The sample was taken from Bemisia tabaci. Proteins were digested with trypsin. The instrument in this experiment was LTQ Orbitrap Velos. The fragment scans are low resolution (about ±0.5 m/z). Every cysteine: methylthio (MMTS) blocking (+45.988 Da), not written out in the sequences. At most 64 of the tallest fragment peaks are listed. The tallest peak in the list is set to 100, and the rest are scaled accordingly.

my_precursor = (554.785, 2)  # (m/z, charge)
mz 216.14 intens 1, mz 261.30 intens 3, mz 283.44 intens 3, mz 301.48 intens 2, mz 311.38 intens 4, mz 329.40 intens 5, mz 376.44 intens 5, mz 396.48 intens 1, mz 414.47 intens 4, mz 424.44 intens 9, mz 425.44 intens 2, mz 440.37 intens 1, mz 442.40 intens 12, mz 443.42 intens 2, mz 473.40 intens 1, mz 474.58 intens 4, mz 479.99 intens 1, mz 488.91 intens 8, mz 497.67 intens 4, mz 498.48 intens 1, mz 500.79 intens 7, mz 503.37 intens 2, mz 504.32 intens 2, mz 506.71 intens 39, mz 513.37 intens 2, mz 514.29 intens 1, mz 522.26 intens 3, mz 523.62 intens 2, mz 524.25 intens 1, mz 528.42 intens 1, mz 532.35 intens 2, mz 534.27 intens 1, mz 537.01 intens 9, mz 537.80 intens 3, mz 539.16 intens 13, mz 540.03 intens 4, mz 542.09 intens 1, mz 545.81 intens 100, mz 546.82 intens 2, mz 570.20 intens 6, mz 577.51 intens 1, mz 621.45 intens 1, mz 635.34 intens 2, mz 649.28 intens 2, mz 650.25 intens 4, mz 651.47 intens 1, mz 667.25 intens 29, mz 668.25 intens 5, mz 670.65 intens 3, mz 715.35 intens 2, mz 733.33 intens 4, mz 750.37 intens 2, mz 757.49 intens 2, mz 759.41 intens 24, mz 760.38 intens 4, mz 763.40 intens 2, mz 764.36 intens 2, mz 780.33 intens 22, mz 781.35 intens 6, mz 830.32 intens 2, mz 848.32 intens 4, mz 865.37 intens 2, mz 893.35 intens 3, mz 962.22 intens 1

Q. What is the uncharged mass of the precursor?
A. Mass (neutral) 1107.555 Da, computed as (m/z − 1.00728) × 2.

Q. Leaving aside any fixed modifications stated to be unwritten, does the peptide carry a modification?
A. No, nothing to report.

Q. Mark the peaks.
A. b5 at 442.40, b5+i at 443.42, y8-18^2 at 488.91, y8^2 at 497.67, y4-17 at 522.26, y4 at 539.16, y4+i at 540.03, prec-18^2 at 545.81, b6 at 570.20, y5-17 at 650.25, y5 at 667.25, y5+i at 668.25, b7 at 733.33, y6 at 780.33, y6+i at 781.35, b8-18 at 830.32, b8 at 848.32, y7 at 893.35

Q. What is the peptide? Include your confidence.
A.
- GGTLIQYDNK, probability 99%

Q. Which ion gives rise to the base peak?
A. m/z 545.81 = prec-18^2; the whole peptide after loss of water.

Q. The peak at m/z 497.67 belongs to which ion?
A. Identity of m/z 497.67: y8^2 - the last 8 residues (TLIQYDNK), charge 2+.

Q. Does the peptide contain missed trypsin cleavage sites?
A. Missed sites: 0.